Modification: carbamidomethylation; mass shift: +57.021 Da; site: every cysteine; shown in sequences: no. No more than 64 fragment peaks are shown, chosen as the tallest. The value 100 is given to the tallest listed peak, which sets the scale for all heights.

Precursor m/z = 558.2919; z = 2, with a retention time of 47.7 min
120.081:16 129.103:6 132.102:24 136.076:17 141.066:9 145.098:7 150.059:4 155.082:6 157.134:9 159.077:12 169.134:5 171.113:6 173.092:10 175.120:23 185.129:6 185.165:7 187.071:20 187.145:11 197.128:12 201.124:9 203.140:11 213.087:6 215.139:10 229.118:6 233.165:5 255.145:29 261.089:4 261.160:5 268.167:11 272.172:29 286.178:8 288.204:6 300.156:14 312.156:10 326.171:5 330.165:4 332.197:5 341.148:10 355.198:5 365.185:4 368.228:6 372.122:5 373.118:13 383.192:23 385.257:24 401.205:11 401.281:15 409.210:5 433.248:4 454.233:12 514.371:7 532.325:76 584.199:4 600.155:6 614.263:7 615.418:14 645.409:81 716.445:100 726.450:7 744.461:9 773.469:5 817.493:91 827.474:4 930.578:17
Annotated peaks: 175.120 is y1 | 615.418 is y5 | 744.461 is y6 | 726.450 is y6-H2O | 514.371 is y4 | 288.204 is y2 | 213.087 is a2 | 372.122 is b3 | 584.199 is b5-H2O
Best match: [Gln->pyro-Glu]-QEMETILLR (90%)
Modifications: cyclisation to pyroglutamate on the N-terminus | Molecular formula: C48H82N12O16S | Error: +0.0 ppm | Cleavages seen: 5 of 8 | From protein: Progesterone-induced-blocking factor 1 (PIBF1, Q8WXW3) | Position in protein: 126-134

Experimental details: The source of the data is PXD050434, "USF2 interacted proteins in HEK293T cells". The sample originates from Homo sapiens. Conditions of this sample: strain: HEK293T; material: cells; genotype: overexpression of GFP-USF2; treatment: GFP-Trap pull-down (bait GFP-USF2); extract: GFP-Trap eluate. Cleavage enzyme: trypsin. The instrument in this experiment was Orbitrap Exploris 240; ions were fragmented by HCD.